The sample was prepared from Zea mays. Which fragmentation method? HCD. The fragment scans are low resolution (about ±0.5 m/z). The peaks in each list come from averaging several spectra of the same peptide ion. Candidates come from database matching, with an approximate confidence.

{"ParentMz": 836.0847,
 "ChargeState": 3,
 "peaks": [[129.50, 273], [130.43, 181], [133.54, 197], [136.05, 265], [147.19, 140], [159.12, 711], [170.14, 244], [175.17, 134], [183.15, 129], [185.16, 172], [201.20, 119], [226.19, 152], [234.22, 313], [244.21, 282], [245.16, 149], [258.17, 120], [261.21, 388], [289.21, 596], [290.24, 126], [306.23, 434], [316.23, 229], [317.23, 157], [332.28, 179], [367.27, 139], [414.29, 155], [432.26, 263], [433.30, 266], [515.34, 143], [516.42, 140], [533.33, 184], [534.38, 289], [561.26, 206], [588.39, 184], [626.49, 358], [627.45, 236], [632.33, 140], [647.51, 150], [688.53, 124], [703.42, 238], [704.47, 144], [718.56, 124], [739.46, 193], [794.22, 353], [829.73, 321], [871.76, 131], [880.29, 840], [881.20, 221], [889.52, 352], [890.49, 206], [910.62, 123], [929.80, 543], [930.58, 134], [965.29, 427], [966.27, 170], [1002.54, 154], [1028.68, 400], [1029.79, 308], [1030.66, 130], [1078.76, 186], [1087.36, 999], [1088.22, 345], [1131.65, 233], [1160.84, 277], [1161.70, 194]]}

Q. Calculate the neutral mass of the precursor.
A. The value is 2505.232 Da, the product of (m/z − 1.00728) and 3.

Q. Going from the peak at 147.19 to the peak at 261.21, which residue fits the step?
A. With a residue mass of 114.04, asparagine (N) matches the gap of 114.02.

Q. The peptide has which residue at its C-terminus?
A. Lysine (K)

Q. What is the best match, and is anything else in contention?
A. WFDEAVTAGLREPNAMALTTANK - near certain

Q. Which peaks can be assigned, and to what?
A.
147.19: y1
159.12: imm. W
244.21: y2-NH3
261.21: y2
306.23: a2
316.23: b2-H2O
332.28: y3
433.30: y4
534.38: y5
647.51: y6
688.53: b12²⁺
718.56: y7
794.22: y15²⁺ or b14²⁺
829.73: y16²⁺ or b15²⁺
880.29: y17²⁺
929.80: y18²⁺
965.29: y19²⁺
1028.68: b19-H2O²⁺
1087.36: y21²⁺
1131.65: y11
1160.84: y22²⁺